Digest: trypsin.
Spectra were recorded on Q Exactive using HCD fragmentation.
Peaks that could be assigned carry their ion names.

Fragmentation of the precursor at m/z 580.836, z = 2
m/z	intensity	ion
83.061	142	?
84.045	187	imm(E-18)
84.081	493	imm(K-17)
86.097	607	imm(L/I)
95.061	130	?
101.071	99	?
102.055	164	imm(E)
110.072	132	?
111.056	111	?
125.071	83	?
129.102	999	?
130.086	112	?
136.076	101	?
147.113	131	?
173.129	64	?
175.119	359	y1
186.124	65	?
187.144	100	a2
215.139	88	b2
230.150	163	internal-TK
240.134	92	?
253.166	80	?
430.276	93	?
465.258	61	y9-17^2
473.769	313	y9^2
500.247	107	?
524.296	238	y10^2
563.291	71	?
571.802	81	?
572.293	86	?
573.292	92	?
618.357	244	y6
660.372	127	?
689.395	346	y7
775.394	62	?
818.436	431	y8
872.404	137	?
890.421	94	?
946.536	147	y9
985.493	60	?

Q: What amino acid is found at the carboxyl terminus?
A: R, that is, arginine.

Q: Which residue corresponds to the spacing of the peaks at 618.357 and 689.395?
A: A difference of 71.038 is observed; it matches alanine (A), residue mass 71.037.

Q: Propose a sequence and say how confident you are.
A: ITKEAGSVSLR
Reliability: high
Alternatives: none found
Probably mixed in: LRDDTEAAIR, charge 2, m/z 580.31; its peaks: y4 at 430.276; b4 at 500.247; y6 at 660.372; y7 at 775.394; y8 at 890.421; b9 at 985.493